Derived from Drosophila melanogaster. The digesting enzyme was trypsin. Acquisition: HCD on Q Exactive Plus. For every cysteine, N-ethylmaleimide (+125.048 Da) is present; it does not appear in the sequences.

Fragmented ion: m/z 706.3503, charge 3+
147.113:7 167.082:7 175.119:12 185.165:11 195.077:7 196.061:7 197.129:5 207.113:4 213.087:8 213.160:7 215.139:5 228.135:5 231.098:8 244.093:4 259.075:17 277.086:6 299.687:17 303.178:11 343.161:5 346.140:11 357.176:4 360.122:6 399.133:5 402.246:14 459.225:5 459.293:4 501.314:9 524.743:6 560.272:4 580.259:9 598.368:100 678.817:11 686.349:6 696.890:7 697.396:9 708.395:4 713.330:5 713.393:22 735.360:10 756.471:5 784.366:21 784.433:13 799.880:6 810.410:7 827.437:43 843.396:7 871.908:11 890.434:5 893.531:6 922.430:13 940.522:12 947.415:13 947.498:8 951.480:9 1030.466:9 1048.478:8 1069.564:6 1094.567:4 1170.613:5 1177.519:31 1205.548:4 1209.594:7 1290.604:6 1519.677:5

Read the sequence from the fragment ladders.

The 3+ precursor ion, m/z 706.3503, has neutral mass 2116.029 Da.

y ions: C-terminus first, starting mass water plus a proton (19.018):
y1 175.119: +156.101 = R
y2 303.178: +128.059 = Q
y3 402.246: +99.068 = V
y4 501.314: +99.068 = V
y5 598.368: +97.054 = P
y6 713.393: +115.025 = D
y7 827.437: +114.044 = N
y8 940.522: +113.085 = L/I
y9 1069.564: +129.042 = E
y10 1170.613: +101.049 = T
Remaining mass between the last y ion and MH+: 946.42 = an open gap

With a proton (1.007) as the starting point, the b ladder from the N-terminus reads:
b 713.330: +712.323 = an open gap
b 784.366: +71.036 = A
b 1048.478: +264.112 = tentatively T + Y, order unknown
b 1177.519: +129.041 = E
b 1290.604: +113.085 = L/I
b 1519.677: +229.073 = tentatively D + N, order unknown

Between the cleavages of b 784.366 and y 1170.613, by the precursor mass: 163.06 = Y

Partial sequence: (712.323 Da)AYTELNDPVVQR. Leu and Ile weigh the same, so both are written L.

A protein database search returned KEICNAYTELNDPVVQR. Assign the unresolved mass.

Gap 712.323 -> KEIC[Nethylmaleimide]N (712.321)
The peptide's calculated mass is 2116.026 Da.

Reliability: firm
Fragment matches: y1 at 175.119; y2 at 303.178; y3 at 402.246; y4 at 501.314; y5 at 598.368; y5^2 at 299.687; y6 at 713.393; y7 at 827.437; y8 at 940.522; y9 at 1069.564; y10 at 1170.613; b5 at 713.330; b6 at 784.366; b8 at 1048.478; b8^2 at 524.743; b9 at 1177.519; b10 at 1290.604; b12 at 1519.677; y7-NH3 at 810.410; b8-H2O at 1030.466; b9-H2O^2 at 580.259; int. PV at 197.129; int. DP at 213.087; int. LN at 228.135; int. TE at 231.098; int. LND at 343.161; int. ELN at 357.176
Probable co-eluting peptide: EM[Oxidation]TGSELM[Oxidation]DFYSTHAQLK/3 at m/z 707.32, with y1 at 147.113; b2 at 277.086; y4 at 459.293; y6 at 697.396; y7 at 784.433; y8 at 947.498; y9 at 1094.567; y10 at 1209.594